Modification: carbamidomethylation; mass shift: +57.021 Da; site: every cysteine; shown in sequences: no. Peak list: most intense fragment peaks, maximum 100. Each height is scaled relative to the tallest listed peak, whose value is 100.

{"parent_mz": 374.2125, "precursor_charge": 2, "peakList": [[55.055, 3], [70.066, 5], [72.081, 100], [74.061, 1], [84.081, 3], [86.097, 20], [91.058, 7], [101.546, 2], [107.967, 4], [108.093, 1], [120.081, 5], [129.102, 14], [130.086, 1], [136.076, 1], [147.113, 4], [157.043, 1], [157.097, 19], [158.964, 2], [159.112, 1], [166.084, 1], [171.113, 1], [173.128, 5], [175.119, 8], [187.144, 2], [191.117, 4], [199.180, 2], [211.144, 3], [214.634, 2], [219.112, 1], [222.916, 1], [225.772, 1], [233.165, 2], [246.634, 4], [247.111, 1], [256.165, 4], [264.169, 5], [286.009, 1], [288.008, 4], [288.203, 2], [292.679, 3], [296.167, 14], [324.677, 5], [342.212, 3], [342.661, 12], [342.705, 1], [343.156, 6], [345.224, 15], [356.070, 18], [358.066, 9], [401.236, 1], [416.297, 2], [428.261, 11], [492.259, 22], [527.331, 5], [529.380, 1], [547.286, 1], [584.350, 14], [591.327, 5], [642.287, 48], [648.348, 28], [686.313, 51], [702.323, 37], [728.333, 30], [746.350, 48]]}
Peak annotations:
175.119	y1 +R
288.203	y2 +I
345.224	y3 +G
492.259	y4 +M[Oxidation]
246.634	y4++
591.327	y5 +V
296.167	y5++
648.348	y6 +G
324.677	y6++
157.097	b2 +VG
256.165	b3 +V
428.261	y4-CH4SO
214.634	y4-CH4SO++
527.331	y5-CH4SO
264.169	y5-CH4SO++
584.350	y6-CH4SO
292.679	y6-CH4SO++
129.102	a2
342.212	precursor-CH4SO++
171.113	internal-GI
247.111	internal-VM[Oxidation]
72.081	immonium V
86.097	immonium L/I
Likeliest peptide: VGVM[Oxidation]GIR
Estimated confidence: firm, 99%
Mods: oxidation on M4
Elemental formula: C31H58N10O9S
Calculated mass: 746.4109 Da
Mass error: -0.6 ppm
Matched intensity: 47%
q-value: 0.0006
Neutral mass: 746.410 Da

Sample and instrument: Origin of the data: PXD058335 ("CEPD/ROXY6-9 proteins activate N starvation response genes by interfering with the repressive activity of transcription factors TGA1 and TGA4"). Taxon: Arabidopsis thaliana. Enzyme: trypsin. The measurements were made on Q Exactive HF. The software merged each recognised isotope cluster into one peak at charge 1.